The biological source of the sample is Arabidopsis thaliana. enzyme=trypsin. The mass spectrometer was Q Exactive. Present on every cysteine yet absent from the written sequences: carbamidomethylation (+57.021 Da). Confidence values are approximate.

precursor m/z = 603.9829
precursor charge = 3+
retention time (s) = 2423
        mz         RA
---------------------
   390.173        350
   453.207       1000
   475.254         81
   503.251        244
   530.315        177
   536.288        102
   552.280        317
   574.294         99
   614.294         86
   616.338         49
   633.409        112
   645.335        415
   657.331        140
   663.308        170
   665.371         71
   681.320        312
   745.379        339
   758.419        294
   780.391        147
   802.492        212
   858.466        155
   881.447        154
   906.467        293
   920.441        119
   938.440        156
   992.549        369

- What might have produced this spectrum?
  LLEPYEIATVEVPEAH
Match confidence: firm, 99%

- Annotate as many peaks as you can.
  453.207 y4 | 745.379 b6 | 552.280 y5 | 681.320 y6 | 503.251 internal LEPY | 663.308 y6-H2O | 858.466 b7 | 881.447 y8 | 780.391 y7 | 616.338 b5

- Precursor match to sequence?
  Calculated m/z: 603.9805; error: +4.0 ppm.

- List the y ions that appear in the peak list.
  y4, y5, y6, y7 and y8.

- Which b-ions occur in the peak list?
  b5, b6 and b7.